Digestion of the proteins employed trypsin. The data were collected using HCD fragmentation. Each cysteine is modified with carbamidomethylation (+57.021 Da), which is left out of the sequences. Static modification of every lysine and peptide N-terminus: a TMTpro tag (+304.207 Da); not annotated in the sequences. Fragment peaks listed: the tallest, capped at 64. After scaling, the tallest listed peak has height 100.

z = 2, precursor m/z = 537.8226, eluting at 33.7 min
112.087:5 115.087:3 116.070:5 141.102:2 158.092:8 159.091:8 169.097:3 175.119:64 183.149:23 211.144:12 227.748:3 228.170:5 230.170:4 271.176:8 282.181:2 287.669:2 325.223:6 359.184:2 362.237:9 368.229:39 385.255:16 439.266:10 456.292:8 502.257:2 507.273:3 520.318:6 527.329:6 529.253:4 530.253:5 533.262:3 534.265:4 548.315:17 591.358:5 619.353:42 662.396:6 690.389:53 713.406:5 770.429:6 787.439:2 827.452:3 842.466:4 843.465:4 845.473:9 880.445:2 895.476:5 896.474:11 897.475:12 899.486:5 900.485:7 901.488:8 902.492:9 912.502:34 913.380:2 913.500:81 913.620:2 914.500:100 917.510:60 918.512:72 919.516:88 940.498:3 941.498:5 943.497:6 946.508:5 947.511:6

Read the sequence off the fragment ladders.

For precursor m/z 537.8226 and charge 2+: neutral mass 1073.631 Da.

Stepping through the y ions from the C-terminus, beginning from water plus a proton (19.018):
y1 175.119: +156.101 = R
y3 385.255: +210.136 = maybe L/I + P; order not shown
y4 456.292: +71.037 = A
y5 527.329: +71.037 = A
y6 713.406: +186.077 = W
Step from the last y ion to MH+: 361.23 = G with the terminal +304.21

b series (read from the N-terminus; start 1.007, a proton):
b1 362.237: +361.230 = G with the terminal +304.21
b2 548.315: +186.078 = W
b3 619.353: +71.038 = A
b4 690.389: +71.036 = A
b5 787.439: +97.050 = P
Gap between the last b ion and the whole peptide (MH+, less water): 269.19 = maybe L/I + R; order not shown

The complement of y 175.119 lies 113.09 from b 787.439: L/I

Match: GWAAPIR, calculated mass 1073.631 Da. Telling L from I takes more than these masses.

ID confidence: 99%
Peak annotations: {"R-NH3 immonium": 112.087, "y1-NH3": 158.092, "W immonium": 159.091, "y1": 175.119, "y2-NH3": 271.176, "internal API": 282.181, "b1": 362.237, "y3-NH3": 368.229, "y3": 385.255, "y4-NH3": 439.266, "y4": 456.292, "a2": 520.318, "y5": 527.329, "b2": 548.315, "a3": 591.358, "b3": 619.353, "a4": 662.396, "b4": 690.389, "y6": 713.406, "b5": 787.439}